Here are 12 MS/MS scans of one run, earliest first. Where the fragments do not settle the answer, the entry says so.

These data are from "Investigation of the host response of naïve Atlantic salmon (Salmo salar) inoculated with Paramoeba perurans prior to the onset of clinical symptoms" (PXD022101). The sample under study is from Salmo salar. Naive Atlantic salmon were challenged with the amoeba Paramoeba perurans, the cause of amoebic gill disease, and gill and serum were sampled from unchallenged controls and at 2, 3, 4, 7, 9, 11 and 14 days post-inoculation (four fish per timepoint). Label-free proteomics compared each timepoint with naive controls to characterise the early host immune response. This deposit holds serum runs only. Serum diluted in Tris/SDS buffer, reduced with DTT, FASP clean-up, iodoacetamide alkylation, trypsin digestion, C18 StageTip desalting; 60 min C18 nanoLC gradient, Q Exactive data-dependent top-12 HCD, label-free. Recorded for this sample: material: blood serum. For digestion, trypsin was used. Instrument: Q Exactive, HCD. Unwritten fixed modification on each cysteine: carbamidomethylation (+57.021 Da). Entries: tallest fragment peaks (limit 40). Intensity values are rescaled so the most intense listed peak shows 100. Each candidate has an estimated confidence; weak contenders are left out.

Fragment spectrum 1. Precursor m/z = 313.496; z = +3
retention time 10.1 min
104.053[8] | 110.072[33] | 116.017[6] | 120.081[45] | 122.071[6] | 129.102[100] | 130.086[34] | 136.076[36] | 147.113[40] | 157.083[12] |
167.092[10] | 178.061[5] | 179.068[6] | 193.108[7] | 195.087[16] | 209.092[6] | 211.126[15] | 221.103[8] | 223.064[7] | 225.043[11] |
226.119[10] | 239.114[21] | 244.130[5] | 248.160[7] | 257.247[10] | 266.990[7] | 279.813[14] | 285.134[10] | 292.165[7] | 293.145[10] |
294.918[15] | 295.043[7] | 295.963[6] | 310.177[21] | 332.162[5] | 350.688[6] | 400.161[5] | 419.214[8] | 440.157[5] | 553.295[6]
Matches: {"THFDKYK": "firm"}
Organism: Salmo salar
Fragment assignments: y1 = 147.113, y2 = 310.177, y4 = 553.295, y5++ = 350.688, y6++ = 419.214, y6+++ = 279.813, b2 = 239.114, y1-H2O = 129.102, y1-NH3 = 130.086, y2-H2O = 292.165, y2-NH3 = 293.145, y3-NH3++ = 211.126, b2-H2O = 221.103, internal DK = 244.130, internal HF = 285.134, internal HFD = 400.161, imm H = 110.072, imm F = 120.081, imm Y = 136.076

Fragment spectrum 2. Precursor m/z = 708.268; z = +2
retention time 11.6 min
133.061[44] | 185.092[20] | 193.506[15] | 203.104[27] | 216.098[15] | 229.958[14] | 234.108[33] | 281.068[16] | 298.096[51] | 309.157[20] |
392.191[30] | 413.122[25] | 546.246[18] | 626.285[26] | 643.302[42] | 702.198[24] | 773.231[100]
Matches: {"CHDCEAPPNTTN": "firm"}
Organism: Salmo salar
Fragment assignments: y1 = 133.061, y2 = 234.108, y5 = 546.246, y6 = 643.302, b2 = 298.096, b3 = 413.122, b5 = 702.198, b6 = 773.231, y2-H2O = 216.098, internal TT-H2O = 185.092, internal TT = 203.104, internal PPN = 309.157

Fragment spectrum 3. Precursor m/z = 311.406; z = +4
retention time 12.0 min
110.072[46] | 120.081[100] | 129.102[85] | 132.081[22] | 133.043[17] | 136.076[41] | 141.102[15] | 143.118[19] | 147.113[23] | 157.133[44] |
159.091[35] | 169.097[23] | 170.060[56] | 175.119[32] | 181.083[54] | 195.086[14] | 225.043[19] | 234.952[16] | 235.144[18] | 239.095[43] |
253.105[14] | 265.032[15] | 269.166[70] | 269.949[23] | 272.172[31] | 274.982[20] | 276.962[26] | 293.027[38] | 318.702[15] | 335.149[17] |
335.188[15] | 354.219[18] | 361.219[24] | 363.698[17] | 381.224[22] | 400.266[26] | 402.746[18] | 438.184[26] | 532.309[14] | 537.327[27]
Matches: {"WCAVGHAEKGK": "good"}
Fragment assignments: y1 = 147.113, y5 = 532.309, y6++ = 335.188, y7++ = 363.698, y1-H2O = 129.102, imm H = 110.072, imm C(cam) = 133.043, imm W = 159.091

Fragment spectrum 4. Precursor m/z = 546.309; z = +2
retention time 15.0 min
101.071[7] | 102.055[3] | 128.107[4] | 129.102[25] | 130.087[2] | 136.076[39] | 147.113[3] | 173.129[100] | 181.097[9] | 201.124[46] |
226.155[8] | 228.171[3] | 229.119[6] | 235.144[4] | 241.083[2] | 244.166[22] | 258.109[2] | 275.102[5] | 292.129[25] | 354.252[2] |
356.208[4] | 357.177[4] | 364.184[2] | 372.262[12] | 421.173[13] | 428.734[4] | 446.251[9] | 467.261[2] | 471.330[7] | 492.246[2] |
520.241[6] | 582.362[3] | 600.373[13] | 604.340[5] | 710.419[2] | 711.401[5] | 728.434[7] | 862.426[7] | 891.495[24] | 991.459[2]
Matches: {"TVYQEVKPK": "firm"}
Organism: Salmo salar
Fragment assignments: y1 = 147.113, y2 = 244.166, y3 = 372.262, y4 = 471.330, y5 = 600.373, y6 = 728.434, y7 = 891.495, y7++ = 446.251, b2 = 201.124, b3 = 364.184, b4 = 492.246, y1-H2O = 129.102, y1-NH3 = 130.087, y2-H2O = 226.155, y3-H2O = 354.252, y5-H2O = 582.362, y6-H2O = 710.419, y6-NH3 = 711.401, y6-NH3++ = 356.208, a2 = 173.129, internal VK = 228.171, internal EV = 229.119, internal QE = 258.109, internal YQ = 292.129, internal QEV = 357.177, internal YQE = 421.173, internal VYQE = 520.241, imm Q = 101.071, imm E = 102.055, imm Y = 136.076

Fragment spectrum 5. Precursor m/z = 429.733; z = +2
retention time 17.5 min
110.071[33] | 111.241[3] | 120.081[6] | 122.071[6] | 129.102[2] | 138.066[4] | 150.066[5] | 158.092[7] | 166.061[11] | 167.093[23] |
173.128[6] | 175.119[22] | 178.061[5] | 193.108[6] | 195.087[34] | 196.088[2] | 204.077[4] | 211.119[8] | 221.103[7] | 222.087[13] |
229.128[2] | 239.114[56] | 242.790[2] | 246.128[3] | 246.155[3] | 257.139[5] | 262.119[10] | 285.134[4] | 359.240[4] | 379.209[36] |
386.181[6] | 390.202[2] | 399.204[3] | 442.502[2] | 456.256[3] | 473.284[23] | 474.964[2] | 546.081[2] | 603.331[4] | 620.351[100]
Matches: {"THFNLAR": "firm"}
Organism: Salmo salar
Fragment assignments: y1 = 175.119, y2 = 246.155, y3 = 359.240, y4 = 473.284, y5 = 620.351, y6++ = 379.209, b2 = 239.114, b3 = 386.181, y1-NH3 = 158.092, y2-NH3 = 229.128, y4-NH3 = 456.256, y5-NH3 = 603.331, b2-H2O = 221.103, a2 = 211.119, internal HF-CO = 257.139, internal FN = 262.119, internal HF = 285.134, imm H = 110.071, imm F = 120.081

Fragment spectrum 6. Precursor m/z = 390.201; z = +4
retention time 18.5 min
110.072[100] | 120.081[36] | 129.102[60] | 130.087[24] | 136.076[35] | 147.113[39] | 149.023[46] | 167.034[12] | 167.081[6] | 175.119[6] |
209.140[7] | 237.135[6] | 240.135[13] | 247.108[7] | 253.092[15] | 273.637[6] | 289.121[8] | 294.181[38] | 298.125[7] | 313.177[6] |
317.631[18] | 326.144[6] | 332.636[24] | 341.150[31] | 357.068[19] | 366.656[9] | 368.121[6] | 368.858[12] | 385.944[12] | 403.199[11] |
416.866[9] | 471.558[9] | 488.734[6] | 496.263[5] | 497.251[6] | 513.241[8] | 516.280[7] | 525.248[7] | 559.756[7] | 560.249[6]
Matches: {"KQYLHVQDHDFK": "good"}
Organism: Salmo salar
Fragment assignments: y1 = 147.113, y2 = 294.181, y4++ = 273.637, y8++ = 513.241, y1-H2O = 129.102, y1-NH3 = 130.087, b2-NH3 = 240.135, b2-H2O++ = 120.081, b3-NH3 = 403.199, b4-NH3 = 516.280, prec-NH3++++ = 385.944, internal HV-CO = 209.140, internal HV = 237.135, internal DH = 253.092, internal DHD = 368.121, imm H = 110.072, imm Y = 136.076

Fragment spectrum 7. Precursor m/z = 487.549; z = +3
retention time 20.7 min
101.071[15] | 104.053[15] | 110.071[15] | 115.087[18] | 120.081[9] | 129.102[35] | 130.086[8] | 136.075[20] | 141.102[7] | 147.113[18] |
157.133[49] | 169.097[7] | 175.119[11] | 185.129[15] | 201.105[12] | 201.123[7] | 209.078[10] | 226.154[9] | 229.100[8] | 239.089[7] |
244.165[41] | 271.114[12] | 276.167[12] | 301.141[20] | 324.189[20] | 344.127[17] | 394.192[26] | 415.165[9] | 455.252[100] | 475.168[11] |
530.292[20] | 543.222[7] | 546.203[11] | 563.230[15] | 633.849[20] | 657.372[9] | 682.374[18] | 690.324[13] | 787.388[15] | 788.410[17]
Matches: {"MPMDAQPCTGQPK": "firm"}
Organism: Salmo salar
Fragment assignments: y1 = 147.113, y2 = 244.165, y5 = 530.292, y6 = 690.324, y7++ = 394.192, b2 = 229.100, b4 = 475.168, b5 = 546.203, y1-H2O = 129.102, y1-NH3 = 130.086, y2-H2O = 226.154, a2 = 201.105, internal PMD = 344.127, internal PMDA = 415.165, internal PMDAQ = 543.222, imm Q = 101.071, imm M = 104.053

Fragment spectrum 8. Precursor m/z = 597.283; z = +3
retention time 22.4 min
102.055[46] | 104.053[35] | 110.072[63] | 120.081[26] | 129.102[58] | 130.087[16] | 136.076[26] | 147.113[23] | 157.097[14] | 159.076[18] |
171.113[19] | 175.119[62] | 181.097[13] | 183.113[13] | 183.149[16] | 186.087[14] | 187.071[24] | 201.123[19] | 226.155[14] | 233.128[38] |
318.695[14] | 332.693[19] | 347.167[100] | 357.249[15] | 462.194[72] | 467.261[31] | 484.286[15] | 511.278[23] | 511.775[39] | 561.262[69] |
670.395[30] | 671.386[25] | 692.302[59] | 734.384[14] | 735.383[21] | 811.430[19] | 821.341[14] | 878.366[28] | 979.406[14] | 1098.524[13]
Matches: {"KQLNPTETGEMVDGDR": "firm"}
Organism: Salmo salar
Fragment assignments: y1 = 175.119, y3 = 347.167, y4 = 462.194, y5 = 561.262, y6 = 692.302, y7 = 821.341, y8 = 878.366, y9 = 979.406, b4 = 484.286, b7 = 811.430, b2-H2O++ = 120.081, b4-NH3 = 467.261, b6-H2O++ = 332.693, internal TG = 159.076, internal GE = 187.071, imm E = 102.055, imm M = 104.053

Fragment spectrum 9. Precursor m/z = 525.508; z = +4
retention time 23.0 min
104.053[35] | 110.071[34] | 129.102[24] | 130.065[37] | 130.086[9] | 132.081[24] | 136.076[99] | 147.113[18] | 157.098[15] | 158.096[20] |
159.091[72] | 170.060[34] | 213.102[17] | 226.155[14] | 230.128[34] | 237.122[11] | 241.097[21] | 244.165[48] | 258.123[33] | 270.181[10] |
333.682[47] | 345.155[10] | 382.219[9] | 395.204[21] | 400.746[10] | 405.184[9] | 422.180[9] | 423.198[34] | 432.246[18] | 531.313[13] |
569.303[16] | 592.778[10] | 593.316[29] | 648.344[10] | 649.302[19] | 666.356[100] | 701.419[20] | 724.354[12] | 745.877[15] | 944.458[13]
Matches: {"WASTYPQRPNMTPSTHPK": "good"}
Organism: Salmo salar
Fragment assignments: y1 = 147.113, y2 = 244.165, y5 = 569.303, y6 = 666.356, y6++ = 333.682, y13++ = 745.877, b2 = 258.123, b3 = 345.155, y1-H2O = 129.102, y1-NH3 = 130.086, y2-H2O = 226.155, y6-H2O = 648.344, b10-NH3++ = 592.778, a2 = 230.128, internal PQR = 382.219, internal PSTH = 423.198, internal PQRPN = 593.316, internal PQRPNM = 724.354, imm M = 104.053, imm H = 110.071, imm Y = 136.076, imm W = 159.091

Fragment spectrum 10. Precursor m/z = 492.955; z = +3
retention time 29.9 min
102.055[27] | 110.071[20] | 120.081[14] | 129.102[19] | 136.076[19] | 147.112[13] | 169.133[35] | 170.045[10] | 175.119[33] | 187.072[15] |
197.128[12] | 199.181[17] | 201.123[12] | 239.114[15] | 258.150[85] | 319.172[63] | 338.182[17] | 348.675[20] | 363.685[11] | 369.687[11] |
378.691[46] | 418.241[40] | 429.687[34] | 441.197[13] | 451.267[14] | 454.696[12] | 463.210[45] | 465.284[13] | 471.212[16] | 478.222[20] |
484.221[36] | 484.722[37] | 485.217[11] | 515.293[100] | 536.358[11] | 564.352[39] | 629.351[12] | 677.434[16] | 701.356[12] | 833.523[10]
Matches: {"LITHVLVGEPVGSR": "firm"}
Organism: Salmo salar
Fragment assignments: y1 = 175.119, y3 = 319.172, y4 = 418.241, y5 = 515.293, y5++ = 258.150, y7 = 701.356, b4 = 465.284, b5 = 564.352, b6 = 677.434, b8 = 833.523, a2 = 199.181, a5 = 536.358, internal PV-CO = 169.133, internal GE = 187.072, internal PV = 197.128, internal TH = 239.114, internal THV = 338.182, internal ITHV = 451.267, imm E = 102.055, imm H = 110.071

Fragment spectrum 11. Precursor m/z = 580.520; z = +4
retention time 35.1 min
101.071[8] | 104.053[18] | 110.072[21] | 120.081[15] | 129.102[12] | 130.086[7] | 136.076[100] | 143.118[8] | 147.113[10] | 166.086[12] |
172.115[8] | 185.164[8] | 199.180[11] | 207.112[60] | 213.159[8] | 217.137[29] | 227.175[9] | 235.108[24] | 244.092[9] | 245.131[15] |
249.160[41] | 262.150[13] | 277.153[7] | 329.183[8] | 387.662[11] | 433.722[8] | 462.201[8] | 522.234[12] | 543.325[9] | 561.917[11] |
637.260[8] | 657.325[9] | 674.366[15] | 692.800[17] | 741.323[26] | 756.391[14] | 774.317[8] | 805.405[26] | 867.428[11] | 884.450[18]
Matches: {"AYMLLVM[Oxidation]PHEGSSLHDMESR": "tentative", "AYM[Oxidation]LLVMPHEGSSLHDMESR": "speculative"}
Organism: Salmo salar
Fragment assignments (first sequence): y2 = 262.150, y4 = 522.234, y5 = 637.260, y6 = 774.317, y6++ = 387.662, y12++ = 692.800, y12+++ = 462.201, y13++ = 741.323, b2 = 235.108, a2 = 207.112, internal LV-CO = 185.164, internal LL-CO = 199.180, internal LV = 213.159, internal ML-CO = 217.137, internal LL = 227.175, internal ML = 245.131, imm M = 104.053, imm H = 110.072, imm Y = 136.076

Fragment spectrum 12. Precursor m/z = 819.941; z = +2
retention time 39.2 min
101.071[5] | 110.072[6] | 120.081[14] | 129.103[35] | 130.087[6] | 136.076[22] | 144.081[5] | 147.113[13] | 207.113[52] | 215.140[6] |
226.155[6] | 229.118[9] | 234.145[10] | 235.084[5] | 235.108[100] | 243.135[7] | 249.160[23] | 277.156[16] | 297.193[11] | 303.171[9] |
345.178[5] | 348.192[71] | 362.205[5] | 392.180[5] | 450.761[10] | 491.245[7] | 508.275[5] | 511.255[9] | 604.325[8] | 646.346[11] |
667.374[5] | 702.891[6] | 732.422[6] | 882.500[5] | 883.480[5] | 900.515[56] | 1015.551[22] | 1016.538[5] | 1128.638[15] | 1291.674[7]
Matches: {"SFIYIDPAKIEQSK": "firm"}
Organism: Salmo salar
Fragment assignments: y1 = 147.113, y2 = 234.145, y3 = 362.205, y4 = 491.245, y5 = 604.325, y6 = 732.422, y8 = 900.515, y8++ = 450.761, y9 = 1015.551, y9++ = 508.275, y10 = 1128.638, y11 = 1291.674, y11++ = 646.346, y12++ = 702.891, b2 = 235.108, b3 = 348.192, b4 = 511.255, y1-H2O = 129.103, y1-NH3 = 130.087, y3-NH3 = 345.178, y8-H2O = 882.500, y8-NH3 = 883.480, a2 = 207.113, internal IE-CO = 215.140, internal ID = 229.118, internal IE = 243.135, internal IY-CO = 249.160, internal IY = 277.156, internal PAK = 297.193, internal YID = 392.180, internal PAKIEQ = 667.374, imm Q = 101.071, imm F = 120.081, imm Y = 136.076